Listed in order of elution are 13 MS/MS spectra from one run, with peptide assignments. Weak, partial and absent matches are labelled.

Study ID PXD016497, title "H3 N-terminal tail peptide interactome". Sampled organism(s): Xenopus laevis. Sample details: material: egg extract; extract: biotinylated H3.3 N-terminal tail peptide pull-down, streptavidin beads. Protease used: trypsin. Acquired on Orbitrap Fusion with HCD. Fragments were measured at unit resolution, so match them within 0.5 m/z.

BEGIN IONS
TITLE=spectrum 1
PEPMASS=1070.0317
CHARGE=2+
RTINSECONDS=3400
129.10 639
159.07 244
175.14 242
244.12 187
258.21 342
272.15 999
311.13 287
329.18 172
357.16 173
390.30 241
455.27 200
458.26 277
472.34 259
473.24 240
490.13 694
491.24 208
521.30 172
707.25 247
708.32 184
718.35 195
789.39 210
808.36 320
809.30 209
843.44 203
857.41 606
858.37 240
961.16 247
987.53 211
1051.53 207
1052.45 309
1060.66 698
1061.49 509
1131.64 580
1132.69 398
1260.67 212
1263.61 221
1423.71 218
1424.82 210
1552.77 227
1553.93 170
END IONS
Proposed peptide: EAQEKEYEPLLTWMKDK isolated at M+1
Probability correct: 99%
Other possibilities: none in contention
Peaks accounted for: y3 390.30, y4 521.30, y5 707.25, y6 808.36, y9 1131.64, y10 1260.67, y11 1423.71, y12 1552.77, b3 329.18, b4 458.26, y1-H2O 129.10, y2-H2O 244.12, b3-H2O 311.13, precursor-H2O 2+ 1060.66, imm(W) 159.07, y6 iso1 809.30, y9 iso1 1132.69, y11 iso1 1424.82, y12 iso1 1553.93

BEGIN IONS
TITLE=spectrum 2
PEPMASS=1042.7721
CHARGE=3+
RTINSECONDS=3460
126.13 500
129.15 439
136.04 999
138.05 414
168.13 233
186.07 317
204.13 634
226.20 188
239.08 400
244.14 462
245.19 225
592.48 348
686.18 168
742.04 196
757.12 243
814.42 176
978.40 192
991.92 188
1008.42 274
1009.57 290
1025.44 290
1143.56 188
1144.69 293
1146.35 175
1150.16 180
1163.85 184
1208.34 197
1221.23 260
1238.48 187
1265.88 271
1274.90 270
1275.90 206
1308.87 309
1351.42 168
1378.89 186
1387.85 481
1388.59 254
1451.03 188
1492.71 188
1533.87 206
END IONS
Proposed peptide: FPAGGQAGAGPSQGAGGGSDGSHFTEEEDDLYG isolated at M+1
Probability correct: 90%
Other possibilities: none in contention
Peaks accounted for: y2 239.08, b8 686.18, b14 2+ 592.48, b26 2+ 1143.56, b27 2+ 1208.34, b30 2+ 1387.85, b19 2+ or b9 757.12, b10 or b20 2+ 814.42, b30-H2O 2+ or b30-NH3 2+ 1378.89, imm(Y) 136.04

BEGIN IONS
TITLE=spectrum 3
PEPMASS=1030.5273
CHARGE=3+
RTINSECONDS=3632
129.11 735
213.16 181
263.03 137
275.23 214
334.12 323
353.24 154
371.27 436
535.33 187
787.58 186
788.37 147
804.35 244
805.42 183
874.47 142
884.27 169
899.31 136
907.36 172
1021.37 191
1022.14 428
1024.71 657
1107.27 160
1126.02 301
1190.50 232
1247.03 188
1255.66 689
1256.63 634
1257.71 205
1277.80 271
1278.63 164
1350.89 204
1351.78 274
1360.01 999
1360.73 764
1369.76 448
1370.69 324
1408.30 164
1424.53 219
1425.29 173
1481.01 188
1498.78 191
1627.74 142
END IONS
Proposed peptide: KIEPELESDATITSHDSSTN(deam)GLIDFIKK
Probability correct: 50%
Other possibilities: KIEPELESDATITSHDSSTNGLIDFIKK isolated at M+1 (confidence 10%); none of these (confidence 40%)
Peaks accounted for (best match): y2 275.23, y4 535.33, y21 2+ 1126.02, y22 2+ 1190.50, y23 2+ 1247.03, y25 2+ 1360.01, y25 3+ 907.36, y26 2+ 1424.53, y27 2+ 1481.01, b3 371.27, b16 2+ 884.27, b19 2+ 1021.37, b25 2+ 1351.78, b26 2+ 1408.30, y1-H2O 129.11, b3-H2O 353.24, precursor-H2O 3+ 1024.71

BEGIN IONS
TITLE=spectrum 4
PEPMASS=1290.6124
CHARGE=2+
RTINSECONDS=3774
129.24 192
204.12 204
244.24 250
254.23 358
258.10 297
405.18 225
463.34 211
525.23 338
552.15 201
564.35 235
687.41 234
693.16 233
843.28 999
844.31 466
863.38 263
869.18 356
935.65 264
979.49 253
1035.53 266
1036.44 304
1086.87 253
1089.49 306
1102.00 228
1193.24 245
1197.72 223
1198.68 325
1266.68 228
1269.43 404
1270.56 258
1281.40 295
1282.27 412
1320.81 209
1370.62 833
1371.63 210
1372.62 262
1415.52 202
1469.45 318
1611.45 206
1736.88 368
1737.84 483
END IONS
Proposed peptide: VGEAGQEGDPGLVTAYGDGLETGTTGK isolated at M+1
Probability correct: 90%
Other possibilities: none in contention
Peaks accounted for: y2 204.12, y5 463.34, y6 564.35, y7 693.16, y9 863.38, y11 1035.53, y12 1198.68, y13 1269.43, y14 1370.62, y15 1469.45, y18 1736.88, y18 2+ 869.18, b9 843.28, b6-NH3 525.23, b11-H2O 979.49, a3 258.10, a2 or y1-H2O 129.24, precursor-H2O 2+ 1281.40, b9 iso1 844.31, y13 iso1 1270.56, y14 iso1 1371.63, y18 iso1 1737.84

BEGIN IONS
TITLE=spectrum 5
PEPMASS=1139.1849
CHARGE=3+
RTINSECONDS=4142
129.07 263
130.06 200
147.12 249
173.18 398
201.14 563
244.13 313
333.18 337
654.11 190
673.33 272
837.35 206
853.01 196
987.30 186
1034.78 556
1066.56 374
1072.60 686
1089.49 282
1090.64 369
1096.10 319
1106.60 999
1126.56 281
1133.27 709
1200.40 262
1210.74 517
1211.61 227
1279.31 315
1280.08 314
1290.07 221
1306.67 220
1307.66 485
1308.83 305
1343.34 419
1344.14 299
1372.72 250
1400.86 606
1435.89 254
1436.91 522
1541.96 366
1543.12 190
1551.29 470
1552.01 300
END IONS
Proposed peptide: SLLTEADAGHTEFSDEIYENEARYPGGEWK isolated at M+1
Probability correct: 99%
Other possibilities: none in contention
Peaks accounted for: y1 147.12, y2 333.18, y6 673.33, y11 1306.67, y11 2+ 654.11, y20 2+ 1210.74, y21 2+ 1279.31, y22 2+ 1307.66, y23 2+ 1343.34, y24 2+ 1400.86, y27 2+ 1551.29, y27 3+ 1034.78, y28 3+ 1072.60, b2 201.14, b13 1372.72, b23 2+ 1290.07, b28 2+ 1541.96, y1-H2O 129.07, a2 173.18, y12 or y25 2+ 1435.89, precursor-H2O 3+ 1133.27

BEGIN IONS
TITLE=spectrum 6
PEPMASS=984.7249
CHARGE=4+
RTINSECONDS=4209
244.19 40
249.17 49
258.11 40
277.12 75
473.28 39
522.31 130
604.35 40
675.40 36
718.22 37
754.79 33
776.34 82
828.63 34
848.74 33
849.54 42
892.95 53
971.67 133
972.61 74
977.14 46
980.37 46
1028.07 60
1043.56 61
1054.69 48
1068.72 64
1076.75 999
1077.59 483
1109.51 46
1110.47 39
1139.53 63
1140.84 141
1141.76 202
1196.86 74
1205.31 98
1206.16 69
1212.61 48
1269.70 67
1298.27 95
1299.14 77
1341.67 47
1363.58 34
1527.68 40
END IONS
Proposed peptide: FELPHQSTGTNQ(deam)GEQEPINMMRPTPAPGLTAMAVQR
Probability correct: 50%
Other possibilities: FELPHQSTGTN(deam)QGEQEPINMMRPTPAPGLTAMAVQR (confidence 20%); FELPHQ(deam)STGTNQGEQEPINMMRPTPAPGLTAMAVQR (confidence 20%)
Peaks accounted for (best match): y4 473.28, y5 604.35, y6 675.40, y7 776.34, y10 1043.56, y10 2+ 522.31, y18 2+ 971.67, y19 2+ 1028.07, y20 2+ 1076.75, y21 2+ 1140.84, y22 2+ 1205.31, y23 2+ 1269.70, y24 2+ 1298.27, b2 277.12, b11 1212.61, b12 1341.67, b14 1527.68, b16 2+ 892.95, b24 2+ 1363.58, a2 249.17

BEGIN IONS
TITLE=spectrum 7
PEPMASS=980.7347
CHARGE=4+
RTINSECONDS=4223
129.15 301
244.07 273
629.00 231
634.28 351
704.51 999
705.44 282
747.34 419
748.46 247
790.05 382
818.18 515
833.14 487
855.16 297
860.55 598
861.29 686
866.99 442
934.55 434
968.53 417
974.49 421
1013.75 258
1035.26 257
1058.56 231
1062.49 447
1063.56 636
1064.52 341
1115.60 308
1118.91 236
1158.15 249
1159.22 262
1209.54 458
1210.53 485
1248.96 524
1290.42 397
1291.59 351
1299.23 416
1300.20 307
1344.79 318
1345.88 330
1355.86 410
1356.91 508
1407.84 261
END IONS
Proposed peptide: GNLYELDGRKPFPVNHGQTNEETLFEDAIEVCRK isolated at M+1
Probability correct: 85%
Other possibilities: none of these (confidence 15%)
Peaks accounted for: y5 634.28, y6 747.34, y9 1062.49, y10 1209.54, b21 3+ 790.05, b22 2+ 1248.96, b23 2+ 1299.23, b24 2+ 1355.86, b28 3+ 1058.56, y1-H2O 129.15, y26-H2O 3+ 1013.75, y20-H2O 2+ or y30 3+ 1158.15, y6 iso1 748.46

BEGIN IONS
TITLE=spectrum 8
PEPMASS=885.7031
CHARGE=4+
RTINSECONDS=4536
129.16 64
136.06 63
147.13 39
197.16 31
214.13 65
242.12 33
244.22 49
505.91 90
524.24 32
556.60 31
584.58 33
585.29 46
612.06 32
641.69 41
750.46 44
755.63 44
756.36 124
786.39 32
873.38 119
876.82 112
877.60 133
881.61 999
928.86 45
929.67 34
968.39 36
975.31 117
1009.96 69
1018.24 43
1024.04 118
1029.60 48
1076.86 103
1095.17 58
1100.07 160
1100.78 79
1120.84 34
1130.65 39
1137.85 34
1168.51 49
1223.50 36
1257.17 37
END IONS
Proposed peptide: QLASAFHEEFIVREDLMGLAIGTHGSNIQQAR isolated at M+1
Probability correct: 90%
Other possibilities: none in contention
Peaks accounted for: y8 873.38, y9 2+ 505.91, y11 1168.51, y25 3+ 928.86, y30 3+ 1100.07, b2 242.12, a2 214.13

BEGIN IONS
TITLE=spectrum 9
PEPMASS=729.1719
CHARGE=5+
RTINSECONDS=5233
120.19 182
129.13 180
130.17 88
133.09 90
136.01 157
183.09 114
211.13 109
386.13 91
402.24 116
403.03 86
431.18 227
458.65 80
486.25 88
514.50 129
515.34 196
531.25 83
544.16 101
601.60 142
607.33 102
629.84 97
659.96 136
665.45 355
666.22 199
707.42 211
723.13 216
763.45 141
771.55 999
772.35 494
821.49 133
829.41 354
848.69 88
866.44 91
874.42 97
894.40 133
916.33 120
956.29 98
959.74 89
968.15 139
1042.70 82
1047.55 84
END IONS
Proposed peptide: MAQYLDGSQVKPLFQFFVPDALNDRNDEVRK isolated at M+1
Probability correct: 90%
Other possibilities: none in contention
Peaks accounted for: y3 402.24, y4 531.25, y7 916.33, y10 2+ 629.84, y11 2+ 665.45, y13 2+ 771.55, y15 2+ 894.40, y16 2+ 968.15, b5 607.33, b8 866.44, b12 2+ 659.96, y1-H2O 129.13, imm(F) 120.19, imm(Y) 136.01

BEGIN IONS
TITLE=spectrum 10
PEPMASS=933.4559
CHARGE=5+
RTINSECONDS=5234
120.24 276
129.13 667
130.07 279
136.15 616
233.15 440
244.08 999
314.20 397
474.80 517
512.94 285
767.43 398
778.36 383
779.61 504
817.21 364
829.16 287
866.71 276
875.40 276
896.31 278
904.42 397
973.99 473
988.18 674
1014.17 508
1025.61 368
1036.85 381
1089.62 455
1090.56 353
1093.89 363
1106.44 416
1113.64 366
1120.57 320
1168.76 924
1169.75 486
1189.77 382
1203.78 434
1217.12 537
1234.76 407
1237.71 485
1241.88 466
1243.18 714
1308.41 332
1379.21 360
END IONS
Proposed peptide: unassigned

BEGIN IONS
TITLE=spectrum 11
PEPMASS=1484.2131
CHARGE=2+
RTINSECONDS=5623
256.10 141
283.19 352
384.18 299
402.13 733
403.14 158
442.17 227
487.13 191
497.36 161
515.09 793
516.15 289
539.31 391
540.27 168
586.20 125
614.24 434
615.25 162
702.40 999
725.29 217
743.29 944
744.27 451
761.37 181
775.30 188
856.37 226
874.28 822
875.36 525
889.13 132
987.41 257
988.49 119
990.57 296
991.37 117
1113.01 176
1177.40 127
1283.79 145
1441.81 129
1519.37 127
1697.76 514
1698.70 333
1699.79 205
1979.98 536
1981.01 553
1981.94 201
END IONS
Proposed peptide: SGDAAIVEMIPGKPMCVESFSDYPPLGR isolated at M+1
Probability correct: 90%
Other possibilities: none in contention
Peaks accounted for: y4 442.17, y5 539.31, y6 702.40, y15 1697.76, y18 1979.98, y18 2+ 990.57, y20 2+ 1113.01, y21 2+ 1177.40, b5 402.13, b6 515.09, b7 614.24, b8 743.29, b9 874.28, b10 987.41, b17 1699.79, b5-H2O 384.18, b8-H2O 725.29, b9-H2O 856.37, a6 487.13, a7 586.20, b5 iso1 403.14, b6 iso1 516.15, y5 iso1 540.27, b7 iso1 615.25, b8 iso1 744.27, b9 iso1 875.36, b10 iso1 988.49, y15 iso1 1698.70, y18 iso1 1981.01

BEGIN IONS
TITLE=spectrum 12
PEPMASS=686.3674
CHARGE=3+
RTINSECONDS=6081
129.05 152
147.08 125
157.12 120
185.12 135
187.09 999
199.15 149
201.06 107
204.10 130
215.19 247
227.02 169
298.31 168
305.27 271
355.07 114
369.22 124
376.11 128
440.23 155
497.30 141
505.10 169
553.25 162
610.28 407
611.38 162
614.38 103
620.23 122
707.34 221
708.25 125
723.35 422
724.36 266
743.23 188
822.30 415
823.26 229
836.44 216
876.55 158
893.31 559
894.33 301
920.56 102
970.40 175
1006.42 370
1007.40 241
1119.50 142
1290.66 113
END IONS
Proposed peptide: TIPEAAALGLILADSDEATGK isolated at M+1
Probability correct: 99%
Other possibilities: none in contention
Peaks accounted for: y1 147.08, y2 204.10, y3 305.27, y4 376.11, y5 505.10, y6 620.23, y7 707.34, y8 822.30, y9 893.31, y10 1006.42, y11 1119.50, b2 215.19, b18 2+ 876.55, y1-H2O 129.05, a2 187.09, y7 iso1 708.25, y8 iso1 823.26, y9 iso1 894.33, y10 iso1 1007.40

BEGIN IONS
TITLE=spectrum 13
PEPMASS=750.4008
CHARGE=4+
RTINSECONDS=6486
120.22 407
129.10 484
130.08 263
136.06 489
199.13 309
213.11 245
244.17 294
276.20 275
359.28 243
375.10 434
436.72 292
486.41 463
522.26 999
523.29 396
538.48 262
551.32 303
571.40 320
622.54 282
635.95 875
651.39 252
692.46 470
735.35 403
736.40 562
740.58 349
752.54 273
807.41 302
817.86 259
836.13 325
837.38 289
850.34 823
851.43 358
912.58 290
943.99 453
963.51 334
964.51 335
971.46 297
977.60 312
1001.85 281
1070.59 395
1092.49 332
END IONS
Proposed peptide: KVRPDLYVVAELFTGSEELDNVFVTR isolated at M+2
Probability correct: 99%
Other possibilities: none in contention
Peaks accounted for: y2 276.20, y3 375.10, y4 522.26, y6 735.35, y7 850.34, y8 963.51, y9 1092.49, y14 2+ 807.41, b7 2+ 436.72, b8 971.46, b8 2+ 486.41, b9 1070.59, b10 2+ 571.40, b12 2+ 692.46, b17-H2O 2+ 943.99, b11 2+ or b17 3+ 635.95, imm(F) 120.22, imm(Y) 136.06, y4 iso1 523.29, y7 iso1 851.43